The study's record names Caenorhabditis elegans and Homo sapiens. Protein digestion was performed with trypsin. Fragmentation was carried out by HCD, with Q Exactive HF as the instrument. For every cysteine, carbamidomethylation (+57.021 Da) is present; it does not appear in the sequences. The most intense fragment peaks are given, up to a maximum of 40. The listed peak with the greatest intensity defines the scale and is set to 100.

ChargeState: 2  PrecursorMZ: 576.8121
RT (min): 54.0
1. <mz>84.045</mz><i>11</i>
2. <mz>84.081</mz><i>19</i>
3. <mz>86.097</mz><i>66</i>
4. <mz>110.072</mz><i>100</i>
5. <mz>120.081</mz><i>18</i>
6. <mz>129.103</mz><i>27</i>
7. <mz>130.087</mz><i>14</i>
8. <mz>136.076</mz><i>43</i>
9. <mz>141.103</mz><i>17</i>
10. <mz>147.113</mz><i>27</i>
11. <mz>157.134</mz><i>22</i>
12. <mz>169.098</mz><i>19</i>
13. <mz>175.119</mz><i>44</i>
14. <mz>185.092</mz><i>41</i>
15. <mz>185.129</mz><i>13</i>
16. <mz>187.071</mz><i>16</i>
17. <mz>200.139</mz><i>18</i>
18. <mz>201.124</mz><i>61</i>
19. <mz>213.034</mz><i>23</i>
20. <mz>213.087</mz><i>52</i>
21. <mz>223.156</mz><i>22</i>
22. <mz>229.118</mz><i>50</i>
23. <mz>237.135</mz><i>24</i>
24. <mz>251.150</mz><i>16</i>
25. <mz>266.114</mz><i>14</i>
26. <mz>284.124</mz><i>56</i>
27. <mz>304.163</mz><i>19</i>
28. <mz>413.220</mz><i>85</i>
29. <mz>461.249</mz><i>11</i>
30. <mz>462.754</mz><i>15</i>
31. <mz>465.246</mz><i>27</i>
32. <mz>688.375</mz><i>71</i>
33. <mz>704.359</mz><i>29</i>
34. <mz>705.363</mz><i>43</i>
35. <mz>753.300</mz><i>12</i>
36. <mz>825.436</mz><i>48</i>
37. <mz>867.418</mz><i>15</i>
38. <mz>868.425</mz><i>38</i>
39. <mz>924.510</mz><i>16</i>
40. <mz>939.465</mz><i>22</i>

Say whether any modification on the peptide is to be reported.
None to report.

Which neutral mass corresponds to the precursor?
Using (m/z − 1.00728) × 2, the mass is 1151.610 Da.

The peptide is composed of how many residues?
It contains 11 residues.

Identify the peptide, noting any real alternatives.
DIVHINAGGTR 0.99

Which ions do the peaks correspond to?
mz,ion
175.119,y1
461.249,y5
688.375,y7
825.436,y8
413.220,y8^2
924.510,y9
462.754,y9^2
229.118,b2
465.246,b4
201.124,a2
223.156,internal-HI-28
237.135,internal-VH
251.150,internal-HI
86.097,imm L/I
110.072,imm H

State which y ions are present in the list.
y1, y5, y7, y8 and y9.